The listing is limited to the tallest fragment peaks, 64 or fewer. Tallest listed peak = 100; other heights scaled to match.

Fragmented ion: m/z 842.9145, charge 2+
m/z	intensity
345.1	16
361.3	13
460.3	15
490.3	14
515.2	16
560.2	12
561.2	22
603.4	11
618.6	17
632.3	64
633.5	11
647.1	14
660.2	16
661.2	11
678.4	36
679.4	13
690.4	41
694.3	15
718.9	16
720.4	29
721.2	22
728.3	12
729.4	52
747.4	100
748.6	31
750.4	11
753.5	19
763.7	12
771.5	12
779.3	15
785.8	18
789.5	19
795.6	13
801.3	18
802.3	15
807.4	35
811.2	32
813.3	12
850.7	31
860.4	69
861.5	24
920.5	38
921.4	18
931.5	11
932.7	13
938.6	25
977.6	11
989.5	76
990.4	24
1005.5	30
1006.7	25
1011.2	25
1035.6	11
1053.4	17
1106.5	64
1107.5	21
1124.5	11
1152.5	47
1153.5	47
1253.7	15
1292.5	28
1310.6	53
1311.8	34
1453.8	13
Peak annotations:
y3: 345.1
y4: 460.3
y5: 561.2
y6: 632.3
y7: 747.4
y8: 860.4
y9: 989.5
y10: 1152.5
y11: 1253.7
y12: 1310.6
y13^2: 729.4
y14^2: 785.8
b9: 938.6
b10: 1053.4
b11: 1124.5
b14: 1453.8
b6-H2O: 515.2
b7-H2O: 678.4
b8-H2O: 807.4
b9-H2O: 920.5
b10-H2O: 1035.6
b11-H2O: 1106.5
y6 13C: 633.5
b7-H2O 13C: 679.4
y8 13C: 861.5
b9-H2O 13C: 921.4
y9 13C: 990.4
b11-H2O 13C: 1107.5
y12 13C: 1311.8
Call: GGLFGTYELDATDLGR [99%]
PTMs: none
Calculated monoisotopic mass: 1683.8104 Da
Mass error: +2.4 ppm
Intensity explained: 59%
Cleavages seen: 13 of 15
From protein: DUF7705 domain-containing protein (CFC21_062460, A0A9R1KI46)
Residues whose order the peaks leave open: G15-R16

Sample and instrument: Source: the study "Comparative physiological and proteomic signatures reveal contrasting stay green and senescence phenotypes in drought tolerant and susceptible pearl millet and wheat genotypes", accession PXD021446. The study covers Triticum aestivum and [Pennisetum] glaucum subsp. monodii. The sample: extract: total protein, SDS-PAGE pre-fractionated, in-gel tryptic digest. Enzyme used for proteolysis: trypsin. MS/MS on LTQ Orbitrap Elite, fragmentation by CID. Fragment tolerance: 0.5 m/z.